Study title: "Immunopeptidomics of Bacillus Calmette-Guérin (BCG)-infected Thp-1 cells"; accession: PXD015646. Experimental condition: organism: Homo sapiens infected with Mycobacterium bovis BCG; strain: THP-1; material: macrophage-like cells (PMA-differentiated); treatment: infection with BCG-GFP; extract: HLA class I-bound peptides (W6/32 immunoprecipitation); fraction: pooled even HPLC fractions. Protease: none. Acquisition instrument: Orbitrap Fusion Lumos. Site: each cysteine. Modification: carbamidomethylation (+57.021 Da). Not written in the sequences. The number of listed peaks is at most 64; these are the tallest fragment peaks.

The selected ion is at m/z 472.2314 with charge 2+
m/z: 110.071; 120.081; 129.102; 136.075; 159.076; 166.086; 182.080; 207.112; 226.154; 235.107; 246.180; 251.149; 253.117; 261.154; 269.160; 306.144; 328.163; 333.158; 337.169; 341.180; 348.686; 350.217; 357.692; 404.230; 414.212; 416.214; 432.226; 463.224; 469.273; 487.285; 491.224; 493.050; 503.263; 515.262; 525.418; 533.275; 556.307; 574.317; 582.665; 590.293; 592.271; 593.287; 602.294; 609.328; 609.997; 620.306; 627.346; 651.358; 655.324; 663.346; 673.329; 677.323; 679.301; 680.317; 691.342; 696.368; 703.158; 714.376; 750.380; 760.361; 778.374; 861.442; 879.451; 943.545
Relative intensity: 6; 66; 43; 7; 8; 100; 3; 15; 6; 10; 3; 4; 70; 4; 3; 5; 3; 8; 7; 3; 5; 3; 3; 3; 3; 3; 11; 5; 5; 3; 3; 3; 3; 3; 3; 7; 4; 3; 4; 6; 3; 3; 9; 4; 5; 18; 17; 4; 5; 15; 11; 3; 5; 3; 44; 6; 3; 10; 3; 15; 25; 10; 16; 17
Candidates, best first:
1. M[Oxidation]GKVTSASF [99%]
Modifications: oxidation on M1 | Formula: C40H66N10O14S | Error: +0.2 ppm | Bonds covered: 6 of 8 | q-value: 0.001 | Precursor neutral mass: 942.448 Da | Order taken from the database: M1-K3
Assigned peaks:
- y(1)+, 166.086
- y(2)+, 253.117
- imm F, 120.081
- b(7)+, 691.342
- b(8)+, 778.374
- b(6)+, 620.306
- b(7)-CH4SO+, 627.346
- b(8)-H2O+, 760.361
- a(7)+, 663.346
- b(7)-H2O+, 673.329
- b(4)+, 432.226
- y(2)-H2O+, 235.107
- b(8)-CH4SO+, 714.376
- b(6)-H2O+, 602.294
- internal-SA, 159.076
- b(3)+, 333.158
- b(5)+, 533.275
- b(7)-H2O++, 337.169
- b(5)-CH4SO+, 469.273
- y(3)-H2O+, 306.144
- precursor-H2O++, 463.224
- b(6)-CH4SO+, 556.307
- b(3)-CH4SO+, 269.160
- a(4)+, 404.230
- a(8)+, 750.380
- b(5)-H2O+, 515.262
- y(6)-H2O+, 593.287
- b(4)-H2O+, 414.212